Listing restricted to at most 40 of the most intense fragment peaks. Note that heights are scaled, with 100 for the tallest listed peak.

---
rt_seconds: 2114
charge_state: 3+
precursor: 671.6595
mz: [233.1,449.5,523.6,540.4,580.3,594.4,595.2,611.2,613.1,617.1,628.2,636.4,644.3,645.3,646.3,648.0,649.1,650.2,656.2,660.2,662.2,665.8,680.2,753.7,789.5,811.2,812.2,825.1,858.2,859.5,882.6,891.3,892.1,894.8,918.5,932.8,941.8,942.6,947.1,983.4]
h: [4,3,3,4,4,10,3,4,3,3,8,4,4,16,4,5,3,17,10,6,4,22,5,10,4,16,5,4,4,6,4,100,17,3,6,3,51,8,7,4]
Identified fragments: 918.5 is y8, 580.3 is y10^2, 644.3 is y11^2, 753.7 is y13^2, 811.2 is y14^2, 891.3 is y15^2, 594.4 is y15^3, 941.8 is y16^2, 233.1 is b2, 613.1 is b10^2, 665.8 is p-18^3
Peptide call: MTC(cam)DFAQLKEELEALSK 0.99
Precursor error: -1.4 ppm
Share of listed intensity explained: 57%
Bonds covered: 8 of 16
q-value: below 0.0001
Protein: UPF0237 protein B2M23_19305 (B2M23_19305, A0A0U2WTL1)
Measured neutral mass: 2011.957 Da
Stretches of unproven order: F5-A6, L8-K9, E11-K17

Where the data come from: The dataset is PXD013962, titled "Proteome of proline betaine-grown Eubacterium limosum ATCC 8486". Taxon: Eubacterium limosum. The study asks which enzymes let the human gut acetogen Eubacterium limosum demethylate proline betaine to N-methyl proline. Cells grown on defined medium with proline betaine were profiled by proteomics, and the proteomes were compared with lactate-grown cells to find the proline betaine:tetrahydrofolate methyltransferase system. Sample conditions: strain: ATCC 8486; material: cells; medium: defined medium with 50 mM proline betaine; treatment: growth substrate proline betaine. Enzymatic digestion was performed using trypsin. Analysis was carried out on Orbitrap Fusion. Low-resolution MS/MS; allow 0.5 m/z on fragment masses.